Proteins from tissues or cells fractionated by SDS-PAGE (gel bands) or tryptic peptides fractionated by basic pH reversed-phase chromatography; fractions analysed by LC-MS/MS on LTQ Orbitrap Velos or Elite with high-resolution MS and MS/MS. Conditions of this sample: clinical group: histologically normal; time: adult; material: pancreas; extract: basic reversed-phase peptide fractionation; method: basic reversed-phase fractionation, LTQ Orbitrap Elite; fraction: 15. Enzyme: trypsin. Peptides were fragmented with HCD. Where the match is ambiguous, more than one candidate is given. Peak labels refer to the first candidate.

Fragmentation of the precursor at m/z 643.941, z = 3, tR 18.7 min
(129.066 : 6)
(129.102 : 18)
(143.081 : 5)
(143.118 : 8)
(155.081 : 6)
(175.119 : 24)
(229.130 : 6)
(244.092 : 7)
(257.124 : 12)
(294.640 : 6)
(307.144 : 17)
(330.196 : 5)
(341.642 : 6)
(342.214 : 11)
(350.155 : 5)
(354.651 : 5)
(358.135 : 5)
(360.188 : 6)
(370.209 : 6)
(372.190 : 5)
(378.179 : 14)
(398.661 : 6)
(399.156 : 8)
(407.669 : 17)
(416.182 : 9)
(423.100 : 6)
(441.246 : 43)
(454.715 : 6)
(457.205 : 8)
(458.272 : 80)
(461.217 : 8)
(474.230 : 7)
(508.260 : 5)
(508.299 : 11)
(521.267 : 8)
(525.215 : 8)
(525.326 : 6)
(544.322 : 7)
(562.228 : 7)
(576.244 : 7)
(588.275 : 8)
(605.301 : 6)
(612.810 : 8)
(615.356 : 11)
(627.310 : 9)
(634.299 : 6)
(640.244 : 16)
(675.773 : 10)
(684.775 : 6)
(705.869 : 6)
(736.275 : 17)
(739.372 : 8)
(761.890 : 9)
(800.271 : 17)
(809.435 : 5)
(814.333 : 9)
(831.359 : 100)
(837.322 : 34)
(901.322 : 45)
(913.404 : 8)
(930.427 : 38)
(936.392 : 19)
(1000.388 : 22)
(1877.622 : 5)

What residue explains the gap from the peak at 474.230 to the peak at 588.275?
That is a gap of 114.045, so it matches asparagine (N) (residue mass 114.043).

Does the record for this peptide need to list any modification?
Yes. What should be reported: carbamidomethylation on C12, oxidation on M14 and carbamidomethylation on C16.

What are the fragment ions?
mz,ion
307.144,y2 +C(cam)K
378.179,y3 +A
525.215,y4 +M(ox)
640.244,y5 +D
800.271,y6 +C(cam)
901.322,y7 +T
1000.388,y8 +V
360.188,b4
474.230,b5 +N
588.275,b6 +N
294.640,b6^2
831.359,b8 +QD
416.182,b8^2
930.427,b9 +V
129.102,y1-H2O
461.217,y4-CH4SO
576.244,y5-CH4SO
736.275,y6-CH4SO
837.322,y7-CH4SO
936.392,y8-CH4SO
457.205,b5-NH3
350.155,b7-NH3^2
814.333,b8-NH3
407.669,b8-NH3^2
913.404,b9-NH3
244.092,internal QD
358.135,internal NQD
423.100,internal C(cam)DM(ox)

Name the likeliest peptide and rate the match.
#1 KGSSNNQDVVTC(cam)DM(ox)AC(cam)K	99%

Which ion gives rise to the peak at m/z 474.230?
The peak at m/z 474.230 belongs to b5, i.e. the first 5 residues (KGSSN), charge 1+.

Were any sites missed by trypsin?
1; cleavage was missed after K1.

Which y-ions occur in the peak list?
y2, y3, y4, y5, y6, y7 and y8.